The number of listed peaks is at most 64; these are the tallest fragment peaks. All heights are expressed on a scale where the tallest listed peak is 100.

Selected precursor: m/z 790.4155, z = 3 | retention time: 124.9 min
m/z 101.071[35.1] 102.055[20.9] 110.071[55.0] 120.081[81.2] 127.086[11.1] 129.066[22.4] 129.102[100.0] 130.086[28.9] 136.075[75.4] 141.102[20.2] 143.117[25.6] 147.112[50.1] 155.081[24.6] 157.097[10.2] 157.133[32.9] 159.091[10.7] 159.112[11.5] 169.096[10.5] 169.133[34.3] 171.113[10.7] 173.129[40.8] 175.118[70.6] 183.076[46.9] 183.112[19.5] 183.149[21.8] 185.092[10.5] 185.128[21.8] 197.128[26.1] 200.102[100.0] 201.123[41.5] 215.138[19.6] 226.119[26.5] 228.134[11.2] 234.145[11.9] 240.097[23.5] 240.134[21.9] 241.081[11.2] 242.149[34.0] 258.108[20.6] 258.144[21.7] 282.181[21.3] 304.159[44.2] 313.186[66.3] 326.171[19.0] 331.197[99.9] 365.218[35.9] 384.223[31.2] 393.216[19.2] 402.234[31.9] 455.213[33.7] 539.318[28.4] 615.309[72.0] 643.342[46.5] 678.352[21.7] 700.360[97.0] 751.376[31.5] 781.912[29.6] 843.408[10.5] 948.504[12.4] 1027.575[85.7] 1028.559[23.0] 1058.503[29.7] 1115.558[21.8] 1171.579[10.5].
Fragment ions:
129.102 y1-H2O+
200.102 b2+
331.197 y3+
700.360 y8+
313.186 b3+
147.112 y1+
183.076 b2-NH3+
643.342 y7+
101.071 Imm-Q
402.234 y4+
384.223 b4+
130.086 y1-NH3+
240.134 int. AVS-H2O
1115.558 y12+
258.144 int. AVS
102.055 Imm-E
234.145 y2+
157.097 y3-H2O++
Peptide call: AQLAVSLSVQQETSNLGPGSAPSK (90%)
PTMs: none | Molecular formula: C100H169N29O37 | Monoisotopic mass: 2368.2234 Da | Explained intensity: 38% | Cleavages seen: 10 of 23 | Protein match: Pre-mRNA cleavage complex 2 protein Pcf11 (PCF11, O94913) | Position in protein: 232-255 | Observed mass: 2368.225 Da

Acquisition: Source species: Homo sapiens. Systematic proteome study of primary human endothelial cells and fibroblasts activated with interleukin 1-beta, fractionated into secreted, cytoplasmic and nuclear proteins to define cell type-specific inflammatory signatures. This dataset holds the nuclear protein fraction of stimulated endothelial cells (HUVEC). Cells stimulated with IL-1beta, fractionated into secreted, cytoplasmic and nuclear fractions; tryptic digests analysed by data-dependent bottom-up LC-MS/MS on a Q Exactive Orbitrap, label-free quantification with MaxQuant. Conditions of this sample: strain: HUVEC (primary human umbilical vein endothelial cells); material: endothelial cells; treatment: interleukin 1-beta; extract: nuclear protein fraction; method: label-free DDA, Q Exactive. Enzymatic digestion was performed using trypsin. Fragmentation | HCD.